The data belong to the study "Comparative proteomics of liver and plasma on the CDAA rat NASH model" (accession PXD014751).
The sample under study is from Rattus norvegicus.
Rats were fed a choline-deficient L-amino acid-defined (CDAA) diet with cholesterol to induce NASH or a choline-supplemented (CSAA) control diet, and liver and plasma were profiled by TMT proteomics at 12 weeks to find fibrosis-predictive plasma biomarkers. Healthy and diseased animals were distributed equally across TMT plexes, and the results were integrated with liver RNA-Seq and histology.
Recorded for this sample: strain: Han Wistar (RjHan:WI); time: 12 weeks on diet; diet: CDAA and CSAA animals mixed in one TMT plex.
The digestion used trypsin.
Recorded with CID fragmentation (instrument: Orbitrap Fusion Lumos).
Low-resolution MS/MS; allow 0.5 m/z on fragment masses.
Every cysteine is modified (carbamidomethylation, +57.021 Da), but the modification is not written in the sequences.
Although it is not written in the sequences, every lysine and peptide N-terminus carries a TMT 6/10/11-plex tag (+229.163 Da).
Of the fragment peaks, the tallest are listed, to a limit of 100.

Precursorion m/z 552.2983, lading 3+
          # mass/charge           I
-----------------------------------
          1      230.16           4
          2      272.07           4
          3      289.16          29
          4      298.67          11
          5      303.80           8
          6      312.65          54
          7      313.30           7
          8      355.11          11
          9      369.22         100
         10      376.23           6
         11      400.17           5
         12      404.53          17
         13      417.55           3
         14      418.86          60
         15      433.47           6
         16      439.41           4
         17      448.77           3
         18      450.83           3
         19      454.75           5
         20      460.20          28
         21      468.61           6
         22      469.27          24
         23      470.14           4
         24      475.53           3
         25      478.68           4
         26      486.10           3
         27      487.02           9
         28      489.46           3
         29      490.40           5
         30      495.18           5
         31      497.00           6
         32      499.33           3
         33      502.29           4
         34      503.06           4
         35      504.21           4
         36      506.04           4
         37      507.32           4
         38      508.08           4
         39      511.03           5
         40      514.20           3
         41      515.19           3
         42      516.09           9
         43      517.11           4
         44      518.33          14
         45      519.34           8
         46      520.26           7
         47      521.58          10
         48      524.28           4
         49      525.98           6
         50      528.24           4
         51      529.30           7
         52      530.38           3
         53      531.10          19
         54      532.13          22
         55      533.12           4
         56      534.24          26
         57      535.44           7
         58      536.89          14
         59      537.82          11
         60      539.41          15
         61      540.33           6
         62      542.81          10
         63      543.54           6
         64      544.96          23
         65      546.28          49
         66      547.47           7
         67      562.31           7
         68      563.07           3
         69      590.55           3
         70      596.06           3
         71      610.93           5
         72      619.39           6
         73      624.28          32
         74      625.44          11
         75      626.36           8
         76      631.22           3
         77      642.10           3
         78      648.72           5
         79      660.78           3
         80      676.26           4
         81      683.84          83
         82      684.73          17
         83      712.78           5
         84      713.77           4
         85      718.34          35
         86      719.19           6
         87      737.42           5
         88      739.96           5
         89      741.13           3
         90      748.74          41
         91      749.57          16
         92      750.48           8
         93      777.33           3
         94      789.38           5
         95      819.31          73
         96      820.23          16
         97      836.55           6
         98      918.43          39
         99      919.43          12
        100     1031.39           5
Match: AVSHLVTWQDNR (near certain, 99%)
Monoisotopic mass: 1653.8790 Da; Measured neutral mass: 1653.873 Da
Peak labels:
m/z 289.16: y2
m/z 532.13: y4
m/z 718.34: y5
m/z 819.31: y6
m/z 918.43: y7
m/z 516.09: y8++
m/z 400.17: b2
m/z 624.28: b4
m/z 312.65: b4++
m/z 737.42: b5
m/z 369.22: b5++
m/z 836.55: b6
m/z 418.86: b6++
m/z 683.84: b10++
m/z 460.20: y7++ or b7-H2O++
m/z 469.27: b7++ or b3-H2O
m/z 546.28: parent-H2O+++
m/z 533.12: y4 isotope
m/z 625.44: b4 isotope
m/z 719.19: y5 isotope
m/z 820.23: y6 isotope
m/z 919.43: y7 isotope